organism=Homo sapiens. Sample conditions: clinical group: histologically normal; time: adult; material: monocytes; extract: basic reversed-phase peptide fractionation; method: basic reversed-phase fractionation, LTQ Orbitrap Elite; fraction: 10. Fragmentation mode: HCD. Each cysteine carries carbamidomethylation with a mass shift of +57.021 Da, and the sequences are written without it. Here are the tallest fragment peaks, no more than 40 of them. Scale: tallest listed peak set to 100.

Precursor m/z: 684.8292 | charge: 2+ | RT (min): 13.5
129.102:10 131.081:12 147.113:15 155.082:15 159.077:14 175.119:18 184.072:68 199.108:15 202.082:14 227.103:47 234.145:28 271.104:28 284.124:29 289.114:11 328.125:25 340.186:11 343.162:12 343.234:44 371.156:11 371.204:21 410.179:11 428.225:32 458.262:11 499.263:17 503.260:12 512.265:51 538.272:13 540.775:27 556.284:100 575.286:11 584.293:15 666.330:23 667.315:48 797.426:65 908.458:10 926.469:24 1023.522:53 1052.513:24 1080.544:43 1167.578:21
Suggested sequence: (+43.01)-SASGPELQGAGHSK (prob. 99%)
Modifications: carbamylation on the N-terminus | Monoisotopic mass: 1367.6430 Da | Mass error: +0.7 ppm | Intensity explained: 84% | Cleavages seen: 11 of 13 | Stretches of unproven order: S1-A2, L7-Q8
Peak labels: y(6) 556.284; b(2)-18 184.072; y(8) 797.426; y(10) 1023.522; y(10)^2 512.265; PE internal 227.103; y(11) 1080.544; y(4) 428.225; GPE internal 284.124; b(3)-18 271.104; y(2) 234.145; y(11)^2 540.775; b(4)-18 328.125; y(9) 926.469; y(7)-18 666.330; y(3) 371.204; y(12) 1167.578; y(5) 499.263; y(12)^2 584.293; y(1) 147.113; GP internal 155.082; PE-28 internal 199.108; b(2) 202.082; AS internal 159.077; y(6)-18 538.272; AS-28 internal 131.081; y(10)-18^2 503.260; PEL internal 340.186; b(3) 289.114; y(12)-18^2 575.286; SGPE internal 371.156; y(9)-18 908.458; y(1)-18 129.102